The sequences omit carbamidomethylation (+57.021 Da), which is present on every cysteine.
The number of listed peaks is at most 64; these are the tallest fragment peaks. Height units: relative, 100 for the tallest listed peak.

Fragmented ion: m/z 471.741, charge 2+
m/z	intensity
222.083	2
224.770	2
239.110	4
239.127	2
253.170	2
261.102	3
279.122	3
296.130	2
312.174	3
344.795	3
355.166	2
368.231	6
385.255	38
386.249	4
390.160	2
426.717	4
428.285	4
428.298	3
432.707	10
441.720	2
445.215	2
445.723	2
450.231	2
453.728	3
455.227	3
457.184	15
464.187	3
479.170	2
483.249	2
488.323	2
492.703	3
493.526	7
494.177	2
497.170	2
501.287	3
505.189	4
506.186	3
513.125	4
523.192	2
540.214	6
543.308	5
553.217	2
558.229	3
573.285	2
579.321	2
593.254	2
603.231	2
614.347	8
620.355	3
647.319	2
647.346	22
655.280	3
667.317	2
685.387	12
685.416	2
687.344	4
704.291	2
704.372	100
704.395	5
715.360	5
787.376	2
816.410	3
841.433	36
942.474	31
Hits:
#1 THGFDPLR (confidence 99%)
Modified residues: none | Chemical formula: C42H63N13O12 | Monoisotopic mass: 941.4719 Da | Cleavages seen: 5 of 7 | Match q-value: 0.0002 | From protein: Lysine--tRNA ligase (lysS, B8GXH3) | Position in protein: 505-512 | Observed mass: 941.467 Da | Order taken from the database: F4-D5, L7-R8
Peaks accounted for: 239.11 [b(2)], 296.13 [b(3)], 368.23 [y(3)-NH3], 385.26 [y(3)], 457.18 [int. HGFD], 483.25 [y(4)-NH3], 540.21 [b(5)-H2O], 558.23 [b(5)], 647.35 [y(5)], 655.28 [b(6)], 687.34 [y(6)-NH3], 704.37 [y(6)], 841.43 [y(7)], 942.47 [prec]

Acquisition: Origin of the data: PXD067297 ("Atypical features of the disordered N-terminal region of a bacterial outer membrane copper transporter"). In terms of species, the sample is from Caulobacter vibrioides NA1000. Cleavage enzyme: trypsin. The peptides were measured on timsTOF Pro.